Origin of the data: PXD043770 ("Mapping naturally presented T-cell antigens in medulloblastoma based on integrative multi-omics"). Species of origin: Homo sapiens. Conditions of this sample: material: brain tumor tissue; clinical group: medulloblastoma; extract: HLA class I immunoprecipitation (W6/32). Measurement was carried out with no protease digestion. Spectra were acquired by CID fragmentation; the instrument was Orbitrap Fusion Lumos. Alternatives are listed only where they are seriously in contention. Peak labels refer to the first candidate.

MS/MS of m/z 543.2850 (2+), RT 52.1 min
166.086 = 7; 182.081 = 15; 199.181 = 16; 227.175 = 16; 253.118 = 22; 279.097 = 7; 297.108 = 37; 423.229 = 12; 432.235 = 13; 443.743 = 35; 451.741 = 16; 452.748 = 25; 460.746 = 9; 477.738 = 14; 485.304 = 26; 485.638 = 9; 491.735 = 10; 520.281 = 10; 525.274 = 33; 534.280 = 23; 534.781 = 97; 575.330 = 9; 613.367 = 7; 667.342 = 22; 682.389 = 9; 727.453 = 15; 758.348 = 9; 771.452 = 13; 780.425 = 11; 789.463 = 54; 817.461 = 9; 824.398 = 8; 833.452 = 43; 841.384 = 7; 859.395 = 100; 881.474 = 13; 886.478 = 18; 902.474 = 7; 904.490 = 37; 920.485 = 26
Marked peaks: 182.081 [y1+], 297.108 [y2+], 667.342 [y5+], 780.425 [y6+], 881.474 [y7+], 575.330 [b5+], 789.463 [b7+], 904.490 [b8+], 452.748 [b8++], 279.097 [y2-H2O+], 432.235 [y7-H2O++], 920.485 [y8-H2O+], 460.746 [y8-H2O++], 771.452 [b7-H2O+], 886.478 [b8-H2O+], 443.743 [b8-H2O++], 534.280 [p-H2O++]
Potential peptides:
  FGTIRTIDY: 0.99
Modifications: none
Molecular formula: C50H76N12O15
Theoretical neutral mass: 1084.5553 Da
Mass error: +0.1 ppm
Cleavages seen: 6 of 8
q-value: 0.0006
Order not fixed by the main ion series: F1-G2, T6-I7
Likely co-fragmented peptide: ILTERGYSF, charge 2, m/z 543.28; its peaks: 166.086 [y1+], 227.175 [b2+], 253.118 [y2+], 613.367 [b5+], 758.348 [y6+], 833.452 [b7+], 859.395 [y7+]